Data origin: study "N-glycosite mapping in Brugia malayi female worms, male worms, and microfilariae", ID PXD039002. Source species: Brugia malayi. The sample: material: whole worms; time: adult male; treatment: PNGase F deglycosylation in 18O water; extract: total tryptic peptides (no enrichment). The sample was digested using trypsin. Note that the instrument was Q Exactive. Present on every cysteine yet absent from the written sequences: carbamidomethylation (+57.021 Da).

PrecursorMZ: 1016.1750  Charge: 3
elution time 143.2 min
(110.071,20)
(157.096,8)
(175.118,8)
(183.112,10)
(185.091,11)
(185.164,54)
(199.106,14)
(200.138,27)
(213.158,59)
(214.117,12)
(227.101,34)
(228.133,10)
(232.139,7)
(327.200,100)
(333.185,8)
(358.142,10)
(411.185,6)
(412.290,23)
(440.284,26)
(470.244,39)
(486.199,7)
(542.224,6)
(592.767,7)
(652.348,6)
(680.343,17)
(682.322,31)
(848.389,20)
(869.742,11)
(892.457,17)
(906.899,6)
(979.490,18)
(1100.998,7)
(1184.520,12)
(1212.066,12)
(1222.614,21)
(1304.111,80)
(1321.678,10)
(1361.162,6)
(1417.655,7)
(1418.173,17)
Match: IVNIPAPEM[+15.9949]QTQCNIVGSVSPIPDHTGR (probable, 90%)
Modifications: oxidation on M9; Molecular formula: C129H212N38O43S2; Calculated mass: 3045.5012 Da; Precursor mass error: +0.6 ppm; Explained intensity: 80%; Cleavages seen: 12 of 27; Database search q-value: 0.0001; Neutral mass: 3045.503 Da
Assignments:
ion	m/z
Imm-H	110.07
int. VG	157.10
y1	175.12
int. SP	185.09
a2	185.16
int. PE-28	199.11
int. NI-28	200.14
b2	213.16
int. VN	214.12
int. PE	227.10
int. NI	228.13
y2	232.14
b3	327.20
y3	333.19
a4	412.29
b4	440.28
y4	470.24
int. PAPEM[+15.9949]	542.22
y6	682.32
y8	892.46
y9	979.49
y12	1222.61
y24(2+)	1304.11
y13	1321.68